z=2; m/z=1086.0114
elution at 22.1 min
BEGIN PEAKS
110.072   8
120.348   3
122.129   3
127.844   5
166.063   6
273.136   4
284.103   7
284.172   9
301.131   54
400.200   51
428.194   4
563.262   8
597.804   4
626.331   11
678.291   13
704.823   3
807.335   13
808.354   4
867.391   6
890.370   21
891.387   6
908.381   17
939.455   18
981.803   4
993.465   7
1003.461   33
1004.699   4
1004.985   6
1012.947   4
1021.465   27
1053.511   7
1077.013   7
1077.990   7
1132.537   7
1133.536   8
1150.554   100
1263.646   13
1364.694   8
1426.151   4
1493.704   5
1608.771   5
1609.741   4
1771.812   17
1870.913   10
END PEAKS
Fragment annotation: 284.17 is y2 +HK; 626.33 is y5 +ENV; 939.46 is y8 +PTD; 1053.51 is y9 +N; 1150.55 is y10 +P; 1263.65 is y11 +I; 1364.69 is y12 +T; 1493.70 is y13 +E; 1608.77 is y14 +D; 1771.81 is y15 +Y; 1870.91 is y16 +V; 301.13 is b2 +YH; 400.20 is b3 +V; 563.26 is b4 +Y; 678.29 is b5 +D; 807.34 is b6 +E; 908.38 is b7 +T; 1021.47 is b8 +I; 1012.95 is b17^2; 1132.54 is y10-18; 1133.54 is y10-17; 890.37 is b7-18; 1003.46 is b8-18; 273.14 is a2; 1077.01 is p-18^2; 110.07 is H immonium
Top candidate: YHVYDETIPNPTDENVHK
Match probability: 0.99
Modified residues: none
Matched intensity: 85%
Cleavages seen: 12 of 17
Residues the ladder does not order: Y1-H2, P11-D13, E14-V16

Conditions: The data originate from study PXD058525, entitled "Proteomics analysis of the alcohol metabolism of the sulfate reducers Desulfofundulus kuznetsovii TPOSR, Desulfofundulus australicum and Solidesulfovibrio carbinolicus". Proteins were subjected to digestion with trypsin. The mass spectrometer used was Orbitrap Exploris 480, with HCD as the fragmentation method.